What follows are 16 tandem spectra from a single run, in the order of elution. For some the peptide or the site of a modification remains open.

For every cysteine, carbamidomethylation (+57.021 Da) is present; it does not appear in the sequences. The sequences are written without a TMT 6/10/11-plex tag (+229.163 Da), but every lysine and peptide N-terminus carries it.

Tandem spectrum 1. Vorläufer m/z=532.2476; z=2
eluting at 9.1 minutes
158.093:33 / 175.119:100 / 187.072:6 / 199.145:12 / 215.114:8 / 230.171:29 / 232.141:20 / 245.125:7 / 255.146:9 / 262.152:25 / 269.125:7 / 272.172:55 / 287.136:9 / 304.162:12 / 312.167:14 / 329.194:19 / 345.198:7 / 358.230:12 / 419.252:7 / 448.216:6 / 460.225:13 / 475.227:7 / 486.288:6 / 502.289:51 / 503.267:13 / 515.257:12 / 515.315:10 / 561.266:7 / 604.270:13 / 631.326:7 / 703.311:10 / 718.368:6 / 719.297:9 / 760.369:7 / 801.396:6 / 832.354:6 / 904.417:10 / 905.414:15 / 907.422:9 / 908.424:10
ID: DDEGGEGR (prob. 99%)
Theoretical neutral mass: 1062.4781 Da
Organism: Mus musculus
Precursor neutral mass: 1062.481 Da
Fragment annotation: {"175.119": "y1", "232.141": "y2", "475.227": "y5", "604.270": "y6", "719.297": "y7", "345.198": "b1", "460.225": "b2", "703.311": "b5", "832.354": "b6", "158.093": "y1-NH3", "215.114": "y2-NH3", "230.171": "whole tag"}

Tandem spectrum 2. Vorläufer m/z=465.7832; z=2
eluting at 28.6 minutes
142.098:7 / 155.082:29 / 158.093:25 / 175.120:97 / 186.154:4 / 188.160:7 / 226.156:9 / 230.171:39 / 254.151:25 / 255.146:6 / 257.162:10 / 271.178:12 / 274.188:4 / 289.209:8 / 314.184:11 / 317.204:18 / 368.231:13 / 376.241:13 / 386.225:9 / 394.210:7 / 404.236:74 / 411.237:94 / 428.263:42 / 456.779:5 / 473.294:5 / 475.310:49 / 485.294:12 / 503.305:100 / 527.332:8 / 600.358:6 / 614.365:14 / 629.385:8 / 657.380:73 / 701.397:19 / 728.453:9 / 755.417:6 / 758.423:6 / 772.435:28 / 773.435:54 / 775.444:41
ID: SSVPGVR (prob. 99%)
Theoretical neutral mass: 929.5497 Da
Organism: Mus musculus
Precursor neutral mass: 929.552 Da
Fragment annotation: {"175.120": "y1", "274.188": "y2", "428.263": "y4", "527.332": "y5", "614.365": "y6", "317.204": "b1", "404.236": "b2", "503.305": "b3", "600.358": "b4", "657.380": "b5", "158.093": "y1-NH3", "257.162": "y2-NH3", "314.184": "y3-NH3", "411.237": "y4-NH3", "386.225": "b2-H2O", "485.294": "b3-H2O", "289.209": "a1", "376.241": "a2", "475.310": "a3", "629.385": "a5", "456.779": "parent-H2O++", "155.082": "internal-PG", "254.151": "internal-VPG", "230.171": "whole tag"}

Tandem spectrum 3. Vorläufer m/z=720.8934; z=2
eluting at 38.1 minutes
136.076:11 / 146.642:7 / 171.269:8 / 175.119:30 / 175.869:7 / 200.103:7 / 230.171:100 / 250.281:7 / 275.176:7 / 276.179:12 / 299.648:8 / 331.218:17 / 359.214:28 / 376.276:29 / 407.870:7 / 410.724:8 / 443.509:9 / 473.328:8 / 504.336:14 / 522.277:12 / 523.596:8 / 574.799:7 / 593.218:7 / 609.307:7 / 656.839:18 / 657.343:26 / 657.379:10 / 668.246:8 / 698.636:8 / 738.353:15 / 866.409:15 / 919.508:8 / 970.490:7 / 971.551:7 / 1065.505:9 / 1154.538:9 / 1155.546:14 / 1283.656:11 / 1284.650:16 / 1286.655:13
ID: EYSEQAQK (prob. 99%)
Theoretical neutral mass: 1439.7662 Da
Organism: Mus musculus
Precursor neutral mass: 1439.772 Da
Fragment annotation: {"376.276": "y1", "504.336": "y2", "919.508": "y6", "359.214": "b1", "522.277": "b2", "609.307": "b3", "738.353": "b4", "866.409": "b5", "1065.505": "b7", "331.218": "a1", "136.076": "immonium Y", "230.171": "whole tag"}

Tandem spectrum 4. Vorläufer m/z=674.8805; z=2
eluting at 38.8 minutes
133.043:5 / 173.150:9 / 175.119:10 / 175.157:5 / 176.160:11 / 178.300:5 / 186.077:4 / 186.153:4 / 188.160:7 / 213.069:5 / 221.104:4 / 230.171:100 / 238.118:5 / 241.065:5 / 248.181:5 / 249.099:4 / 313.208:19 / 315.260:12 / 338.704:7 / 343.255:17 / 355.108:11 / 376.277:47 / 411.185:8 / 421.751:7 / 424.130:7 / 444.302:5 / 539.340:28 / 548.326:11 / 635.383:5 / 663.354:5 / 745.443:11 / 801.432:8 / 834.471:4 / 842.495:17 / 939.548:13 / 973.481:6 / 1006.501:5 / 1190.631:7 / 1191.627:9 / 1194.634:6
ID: ITNQDGDK (prob. 99%)
Theoretical neutral mass: 1347.7400 Da
Organism: Mus musculus
Precursor neutral mass: 1347.746 Da
Fragment annotation: {"376.277": "y1", "548.326": "y3", "663.354": "y4", "1006.501": "y7", "343.255": "b1", "444.302": "b2", "801.432": "b5", "973.481": "b7", "315.260": "a1", "230.171": "whole tag"}

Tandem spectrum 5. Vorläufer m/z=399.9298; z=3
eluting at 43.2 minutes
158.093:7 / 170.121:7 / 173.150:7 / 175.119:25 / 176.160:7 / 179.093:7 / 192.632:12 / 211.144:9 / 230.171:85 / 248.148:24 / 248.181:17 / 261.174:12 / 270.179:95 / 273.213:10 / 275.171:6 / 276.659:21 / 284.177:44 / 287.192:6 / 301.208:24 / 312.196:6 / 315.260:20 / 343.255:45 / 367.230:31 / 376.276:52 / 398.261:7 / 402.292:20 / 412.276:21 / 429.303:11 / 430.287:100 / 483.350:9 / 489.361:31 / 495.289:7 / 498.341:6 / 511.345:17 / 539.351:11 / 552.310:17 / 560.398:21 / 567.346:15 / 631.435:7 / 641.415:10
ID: LSHAALK (prob. 99%)
Theoretical neutral mass: 1196.7647 Da
Organism: Mus musculus
Precursor neutral mass: 1196.768 Da
Fragment annotation: {"376.276": "y1", "489.361": "y2", "560.398": "y3", "631.435": "y4", "343.255": "b1", "430.287": "b2", "567.346": "b3", "284.177": "b3++", "412.276": "b2-H2O", "275.171": "b3-H2O++", "315.260": "a1", "402.292": "a2", "539.351": "a3", "230.171": "whole tag"}

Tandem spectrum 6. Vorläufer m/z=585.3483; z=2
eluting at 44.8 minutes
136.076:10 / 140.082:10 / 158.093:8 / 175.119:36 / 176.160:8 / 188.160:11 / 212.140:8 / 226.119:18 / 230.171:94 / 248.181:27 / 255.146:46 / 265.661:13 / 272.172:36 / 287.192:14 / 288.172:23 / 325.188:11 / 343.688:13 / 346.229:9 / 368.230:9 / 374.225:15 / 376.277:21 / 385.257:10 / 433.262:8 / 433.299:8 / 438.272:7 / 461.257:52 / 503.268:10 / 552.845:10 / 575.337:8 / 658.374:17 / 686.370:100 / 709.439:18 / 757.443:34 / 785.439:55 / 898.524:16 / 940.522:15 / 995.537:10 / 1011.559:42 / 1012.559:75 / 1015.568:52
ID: GSSPQVLPR (prob. 99%)
Theoretical neutral mass: 1168.6767 Da
Organism: Mus musculus
Precursor neutral mass: 1168.682 Da
Fragment annotation: {"175.119": "y1", "272.172": "y2", "385.257": "y3", "709.439": "y6", "287.192": "b1", "374.225": "b2", "461.257": "b3", "686.370": "b5", "785.439": "b6", "898.524": "b7", "158.093": "y1-NH3", "255.146": "y2-NH3", "368.230": "y3-NH3", "346.229": "a2", "433.262": "a3", "658.374": "a5", "757.443": "a6", "226.119": "internal-PQ", "325.188": "internal-PQV", "438.272": "internal-PQVL", "230.171": "whole tag"}

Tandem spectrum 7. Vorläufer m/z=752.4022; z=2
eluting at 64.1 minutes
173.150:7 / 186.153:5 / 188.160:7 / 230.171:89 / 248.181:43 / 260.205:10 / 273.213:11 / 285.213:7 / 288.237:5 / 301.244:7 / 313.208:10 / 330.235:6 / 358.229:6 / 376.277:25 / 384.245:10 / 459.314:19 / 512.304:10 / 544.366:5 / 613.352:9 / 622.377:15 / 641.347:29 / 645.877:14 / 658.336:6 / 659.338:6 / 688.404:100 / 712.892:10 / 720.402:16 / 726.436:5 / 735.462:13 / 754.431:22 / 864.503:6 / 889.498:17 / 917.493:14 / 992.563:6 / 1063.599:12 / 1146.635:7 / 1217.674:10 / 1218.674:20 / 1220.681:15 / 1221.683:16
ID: M(ox)AQELYM(ox)K (prob. 60%) / anything else (prob. 40%)
Precursor neutral mass: 1502.790 Da
Fragment annotation: {"376.277": "y1", "459.314": "y2-CH4SO", "622.377": "y3-CH4SO", "735.462": "y4-CH4SO", "864.503": "y5-CH4SO", "992.563": "y6-CH4SO", "1063.599": "y7-CH4SO", "384.245": "b2-CH4SO", "512.304": "b3-CH4SO", "641.347": "b4-CH4SO", "754.431": "b5-CH4SO", "917.493": "b6-CH4SO", "720.402": "parent-CH4SO++", "230.171": "whole tag"}

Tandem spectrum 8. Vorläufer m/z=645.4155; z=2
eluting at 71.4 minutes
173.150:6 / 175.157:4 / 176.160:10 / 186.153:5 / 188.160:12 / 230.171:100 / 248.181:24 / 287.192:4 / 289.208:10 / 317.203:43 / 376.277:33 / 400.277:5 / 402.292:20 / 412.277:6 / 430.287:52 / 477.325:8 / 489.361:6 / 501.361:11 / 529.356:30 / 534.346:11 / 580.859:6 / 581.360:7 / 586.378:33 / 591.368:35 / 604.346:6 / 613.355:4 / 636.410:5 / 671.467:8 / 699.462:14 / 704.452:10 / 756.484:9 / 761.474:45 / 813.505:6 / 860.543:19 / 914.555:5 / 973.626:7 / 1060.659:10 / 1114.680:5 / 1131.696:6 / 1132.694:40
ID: SLVGLGGTK (prob. 99%)
Theoretical neutral mass: 1288.8120 Da
Organism: Homo sapiens
Precursor neutral mass: 1288.816 Da
Fragment annotation: {"376.277": "y1", "477.325": "y2", "534.346": "y3", "591.368": "y4", "704.452": "y5", "761.474": "y6", "860.543": "y7", "973.626": "y8", "317.203": "b1", "430.287": "b2", "529.356": "b3", "586.378": "b4", "699.462": "b5", "756.484": "b6", "813.505": "b7", "914.555": "b8", "412.277": "b2-H2O", "289.208": "a1", "402.292": "a2", "501.361": "a3", "671.467": "a5", "636.410": "parent-H2O++", "230.171": "whole tag"}

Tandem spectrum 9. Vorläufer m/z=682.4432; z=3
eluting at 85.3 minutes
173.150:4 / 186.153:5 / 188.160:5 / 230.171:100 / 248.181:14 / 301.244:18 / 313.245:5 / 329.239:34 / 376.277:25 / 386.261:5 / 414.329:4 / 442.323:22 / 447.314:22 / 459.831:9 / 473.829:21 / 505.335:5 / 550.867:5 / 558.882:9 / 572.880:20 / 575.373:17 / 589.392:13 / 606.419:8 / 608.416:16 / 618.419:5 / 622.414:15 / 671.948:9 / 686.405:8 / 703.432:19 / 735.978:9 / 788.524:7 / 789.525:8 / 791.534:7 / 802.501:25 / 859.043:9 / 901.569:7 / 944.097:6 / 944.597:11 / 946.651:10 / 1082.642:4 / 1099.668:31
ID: VIFKPTVVQQAK (prob. 99%)
Theoretical neutral mass: 2044.3017 Da
Precursor neutral mass: 2044.308 Da
Fragment annotation: {"376.277": "y1", "447.314": "y2", "575.373": "y3", "703.432": "y4", "802.501": "y5", "901.569": "y6", "1099.668": "y8", "859.043": "y11++", "329.239": "b1", "442.323": "b2", "589.392": "b3", "946.651": "b4", "473.829": "b4++", "572.880": "b6++", "622.414": "b7++", "671.948": "b8++", "735.978": "b9++", "686.405": "y4-NH3", "1082.642": "y8-NH3", "301.244": "a1", "414.329": "a2", "505.335": "internal-FK", "618.419": "internal-IFK", "230.171": "whole tag"}

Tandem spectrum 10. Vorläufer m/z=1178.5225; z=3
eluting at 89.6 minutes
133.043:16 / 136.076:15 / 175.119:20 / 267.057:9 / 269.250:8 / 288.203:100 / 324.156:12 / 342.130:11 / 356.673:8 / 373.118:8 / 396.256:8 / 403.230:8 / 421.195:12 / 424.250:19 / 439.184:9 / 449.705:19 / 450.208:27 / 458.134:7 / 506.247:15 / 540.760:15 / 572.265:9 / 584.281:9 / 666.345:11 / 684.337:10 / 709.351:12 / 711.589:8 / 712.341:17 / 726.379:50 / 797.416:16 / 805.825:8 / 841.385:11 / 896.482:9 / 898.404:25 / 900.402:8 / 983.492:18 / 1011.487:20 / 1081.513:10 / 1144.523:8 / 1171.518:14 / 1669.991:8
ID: GHCQEGLCICEEGYQGPDCSAVAPPEDLR (prob. 90%)
Theoretical neutral mass: 3532.5319 Da
Organism: Mus musculus
Precursor neutral mass: 3532.546 Da
Fragment annotation: {"175.119": "y1", "288.203": "y2", "403.230": "y3", "726.379": "y6", "797.416": "y7", "896.482": "y8", "424.250": "b2", "584.281": "b3", "712.341": "b4", "356.673": "b4++", "841.385": "b5", "421.195": "b5++", "898.404": "b6", "449.705": "b6++", "1011.487": "b7", "506.247": "b7++", "1171.518": "b8", "709.351": "y6-NH3", "396.256": "a2", "983.492": "a7", "324.156": "internal-PPE", "342.130": "internal-PED", "373.118": "internal-PDC", "439.184": "internal-PPED", "133.043": "immonium C(cam)", "136.076": "immonium Y"}

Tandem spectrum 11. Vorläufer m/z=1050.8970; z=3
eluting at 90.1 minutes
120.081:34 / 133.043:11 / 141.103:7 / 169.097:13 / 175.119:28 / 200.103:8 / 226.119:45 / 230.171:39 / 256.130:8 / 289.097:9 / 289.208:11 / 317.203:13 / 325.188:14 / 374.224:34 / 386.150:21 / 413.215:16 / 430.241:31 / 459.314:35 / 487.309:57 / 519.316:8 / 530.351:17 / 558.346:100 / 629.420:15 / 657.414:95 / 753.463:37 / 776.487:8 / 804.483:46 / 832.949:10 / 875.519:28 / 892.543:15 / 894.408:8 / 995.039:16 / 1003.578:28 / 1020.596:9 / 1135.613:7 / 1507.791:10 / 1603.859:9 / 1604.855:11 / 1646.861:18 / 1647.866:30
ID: SGLAVFAQCPQVPASQNEQRPLLPASR (prob. 90%)
Theoretical neutral mass: 3149.6607 Da
Organism: Mus musculus
Precursor neutral mass: 3149.669 Da
Fragment annotation: {"175.119": "y1", "430.241": "y4", "753.463": "y7", "519.316": "y9++", "317.203": "b1", "374.224": "b2", "487.309": "b3", "558.346": "b4", "657.414": "b5", "804.483": "b6", "875.519": "b7", "1003.578": "b8", "413.215": "y4-NH3", "892.543": "y8-NH3", "1020.596": "y9-NH3", "1646.861": "y15-NH3", "289.208": "a1", "459.314": "a3", "530.351": "a4", "629.420": "a5", "776.487": "a6", "141.103": "internal-PA-CO", "169.097": "internal-PA", "200.103": "internal-AQ", "226.119": "internal-PQ", "256.130": "internal-PAS", "289.097": "internal-QC", "325.188": "internal-PQV", "386.150": "internal-QCP", "120.081": "immonium F", "133.043": "immonium C(cam)", "230.171": "whole tag", "1647.866": "y15-NH3 M+1"}

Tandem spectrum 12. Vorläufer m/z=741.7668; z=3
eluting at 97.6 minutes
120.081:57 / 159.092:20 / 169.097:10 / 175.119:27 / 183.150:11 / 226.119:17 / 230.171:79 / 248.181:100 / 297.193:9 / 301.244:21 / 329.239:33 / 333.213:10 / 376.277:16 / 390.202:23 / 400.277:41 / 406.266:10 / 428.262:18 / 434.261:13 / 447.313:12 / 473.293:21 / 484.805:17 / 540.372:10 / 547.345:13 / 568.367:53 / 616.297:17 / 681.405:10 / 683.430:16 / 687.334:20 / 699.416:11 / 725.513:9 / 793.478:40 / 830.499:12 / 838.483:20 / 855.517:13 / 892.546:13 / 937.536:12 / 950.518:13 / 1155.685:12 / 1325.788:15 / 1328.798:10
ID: VAPAPAGVFTDIPISNIRR (prob. 90%)
Theoretical neutral mass: 2222.2738 Da
Organism: Mus musculus
Precursor neutral mass: 2222.279 Da
Fragment annotation: {"175.119": "y1", "855.517": "y7", "428.262": "y7++", "484.805": "y8++", "329.239": "b1", "400.277": "b2", "568.367": "b4", "793.478": "b7", "892.546": "b8", "838.483": "y7-NH3", "301.244": "a1", "540.372": "a4", "169.097": "internal-AP", "226.119": "internal-PAG", "681.405": "internal-PISNIR", "120.081": "immonium F", "230.171": "whole tag"}

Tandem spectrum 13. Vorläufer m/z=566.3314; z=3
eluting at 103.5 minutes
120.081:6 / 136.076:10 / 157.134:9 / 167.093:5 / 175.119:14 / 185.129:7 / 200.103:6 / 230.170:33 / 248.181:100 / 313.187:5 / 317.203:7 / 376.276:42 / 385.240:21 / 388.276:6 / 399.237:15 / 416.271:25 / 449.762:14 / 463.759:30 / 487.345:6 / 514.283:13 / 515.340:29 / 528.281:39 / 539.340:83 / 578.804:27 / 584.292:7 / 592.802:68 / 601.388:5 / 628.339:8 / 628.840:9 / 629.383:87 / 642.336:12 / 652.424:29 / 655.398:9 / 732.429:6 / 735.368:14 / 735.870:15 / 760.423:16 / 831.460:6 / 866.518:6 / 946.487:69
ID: SVVNMADVIYK (prob. 99%)
Theoretical neutral mass: 1695.9635 Da
Organism: Mus musculus
Precursor neutral mass: 1695.972 Da
Fragment annotation: {"376.276": "y1", "539.340": "y2", "652.424": "y3", "866.518": "y5", "317.203": "b1", "416.271": "b2", "515.340": "b3", "629.383": "b4", "760.423": "b5", "831.460": "b6", "946.487": "b7", "388.276": "a2", "487.345": "a3", "601.388": "a4", "732.429": "a5", "313.187": "internal-VVN", "136.076": "immonium Y", "230.170": "whole tag"}

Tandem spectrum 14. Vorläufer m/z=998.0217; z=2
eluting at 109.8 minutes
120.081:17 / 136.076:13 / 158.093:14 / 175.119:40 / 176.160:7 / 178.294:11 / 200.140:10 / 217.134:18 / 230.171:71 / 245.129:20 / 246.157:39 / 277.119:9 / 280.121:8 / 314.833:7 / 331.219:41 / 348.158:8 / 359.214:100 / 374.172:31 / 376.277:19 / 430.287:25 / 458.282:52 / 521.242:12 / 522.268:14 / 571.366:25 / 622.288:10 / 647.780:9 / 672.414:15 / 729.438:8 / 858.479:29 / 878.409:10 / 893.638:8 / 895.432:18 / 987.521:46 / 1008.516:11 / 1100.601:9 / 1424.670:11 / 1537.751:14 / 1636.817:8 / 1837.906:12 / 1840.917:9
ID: EVLTGEEIPFEFEAR (prob. 99%)
Theoretical neutral mass: 1994.0200 Da
Organism: Mus musculus
Precursor neutral mass: 1994.029 Da
Fragment annotation: {"175.119": "y1", "246.157": "y2", "522.268": "y4", "895.432": "y7", "1008.516": "y8", "1424.670": "y12", "1537.751": "y13", "1636.817": "y14", "359.214": "b1", "458.282": "b2", "571.366": "b3", "672.414": "b4", "729.438": "b5", "858.479": "b6", "987.521": "b7", "1100.601": "b8", "158.093": "y1-NH3", "878.409": "y7-NH3", "331.219": "a1", "430.287": "a2", "217.134": "internal-PF-CO", "245.129": "internal-PF", "277.119": "internal-FE", "348.158": "internal-FEA", "374.172": "internal-PFE", "521.242": "internal-PFEF", "120.081": "immonium F", "230.171": "whole tag"}

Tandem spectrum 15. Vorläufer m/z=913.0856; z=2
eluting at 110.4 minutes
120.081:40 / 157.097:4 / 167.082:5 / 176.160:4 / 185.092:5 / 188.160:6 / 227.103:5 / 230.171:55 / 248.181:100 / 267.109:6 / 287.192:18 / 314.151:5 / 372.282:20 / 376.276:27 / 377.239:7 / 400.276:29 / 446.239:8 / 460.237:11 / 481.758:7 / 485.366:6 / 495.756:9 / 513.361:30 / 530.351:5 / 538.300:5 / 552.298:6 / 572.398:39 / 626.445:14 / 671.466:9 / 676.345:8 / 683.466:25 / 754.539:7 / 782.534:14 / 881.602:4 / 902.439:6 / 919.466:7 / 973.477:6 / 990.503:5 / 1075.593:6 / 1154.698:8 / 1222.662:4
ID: GILLGVVGTDVPVK (prob. 99%)
Theoretical neutral mass: 1824.1490 Da
Organism: Mus musculus
Precursor neutral mass: 1824.157 Da
Fragment annotation: {"376.276": "y1", "572.398": "y3", "671.466": "y4", "287.192": "b1", "400.276": "b2", "513.361": "b3", "626.445": "b4", "683.466": "b5", "782.534": "b6", "881.602": "b7", "1154.698": "b10", "372.282": "a2", "485.366": "a3", "754.539": "a6", "157.097": "internal-GV", "230.171": "whole tag"}

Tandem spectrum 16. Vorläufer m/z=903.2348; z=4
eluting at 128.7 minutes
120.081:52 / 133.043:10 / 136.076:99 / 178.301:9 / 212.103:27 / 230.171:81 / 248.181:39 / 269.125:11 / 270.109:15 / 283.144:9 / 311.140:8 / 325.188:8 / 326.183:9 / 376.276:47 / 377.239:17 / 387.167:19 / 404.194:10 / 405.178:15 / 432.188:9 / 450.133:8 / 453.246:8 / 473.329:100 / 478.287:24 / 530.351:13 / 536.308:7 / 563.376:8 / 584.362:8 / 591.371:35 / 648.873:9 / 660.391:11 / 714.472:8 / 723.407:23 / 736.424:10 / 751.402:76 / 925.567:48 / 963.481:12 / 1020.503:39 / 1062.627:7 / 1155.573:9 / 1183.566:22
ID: FTLCPNGYYFAIDPNGYVLLHPNLQPK (prob. 90%)
Theoretical neutral mass: 3608.8896 Da
Organism: Mus musculus
Precursor neutral mass: 3608.910 Da
Fragment annotation: {"376.276": "y1", "473.329": "y2", "714.472": "y4", "925.567": "y6", "1062.627": "y7", "377.239": "b1", "478.287": "b2", "591.371": "b3", "751.402": "b4", "584.362": "y3-NH3", "563.376": "a3", "723.407": "a4", "212.103": "internal-PN", "269.125": "internal-PNG", "283.144": "internal-YF-CO", "311.140": "internal-YF", "325.188": "internal-PNL", "432.188": "internal-PNGY", "453.246": "internal-PNLQ", "120.081": "immonium F", "133.043": "immonium C(cam)", "136.076": "immonium Y", "230.171": "whole tag"}

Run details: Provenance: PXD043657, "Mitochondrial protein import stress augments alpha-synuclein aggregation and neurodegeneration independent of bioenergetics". Species: Mus musculus. Conditions of this sample: material: spinal cord, Triton X-100 insoluble fraction; extract: 0.5% Triton X-100 insoluble fraction. The enzyme used for digestion was trypsin. MS/MS acquired on Orbitrap Fusion Lumos.